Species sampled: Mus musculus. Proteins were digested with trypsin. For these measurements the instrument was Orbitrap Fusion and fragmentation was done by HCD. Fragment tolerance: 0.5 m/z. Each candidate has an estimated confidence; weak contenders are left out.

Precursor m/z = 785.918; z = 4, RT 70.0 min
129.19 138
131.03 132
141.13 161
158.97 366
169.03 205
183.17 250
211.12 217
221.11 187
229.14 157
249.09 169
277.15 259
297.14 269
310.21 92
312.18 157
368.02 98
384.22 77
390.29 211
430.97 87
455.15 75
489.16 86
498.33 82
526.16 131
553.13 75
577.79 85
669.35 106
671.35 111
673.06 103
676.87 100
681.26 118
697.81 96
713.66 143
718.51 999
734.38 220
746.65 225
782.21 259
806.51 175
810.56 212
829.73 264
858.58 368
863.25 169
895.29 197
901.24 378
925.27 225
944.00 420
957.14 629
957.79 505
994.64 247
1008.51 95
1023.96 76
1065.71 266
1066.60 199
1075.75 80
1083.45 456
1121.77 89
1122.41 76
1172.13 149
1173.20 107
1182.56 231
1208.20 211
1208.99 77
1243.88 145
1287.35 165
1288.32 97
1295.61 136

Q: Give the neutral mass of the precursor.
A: By the relation M = (m/z − 1.00728) × 4, M is 3139.643 Da.

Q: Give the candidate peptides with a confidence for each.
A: SALPAQSAATLPARTLETPAAQMEGFLNRK - 99%

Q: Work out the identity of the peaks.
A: 734.38 (y6); 863.25 (y7); 782.21 (y21^3); 1208.20 (y22^2); 1243.88 (y23^2); 829.73 (y23^3); 1287.35 (y24^2); 858.58 (y24^3); 901.24 (y25^3); 957.14 (y27^3); 158.97 (b2); 718.51 (b15^2); 131.03 (a2)

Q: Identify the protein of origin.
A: Spectrin beta chain, non-erythrocytic 1 (Sptbn1, Q62261), residues 2177 to 2206.

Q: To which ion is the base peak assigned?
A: The signal at m/z 718.51 corresponds to b15^2, namely the first 15 residues (SALPAQSAATLPART), charge 2+.

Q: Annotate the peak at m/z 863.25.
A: At m/z 863.25 the ion is y7, which denotes the last 7 residues (EGFLNRK), charge 1+.

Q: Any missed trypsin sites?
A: 2 altogether: after R14 and R29.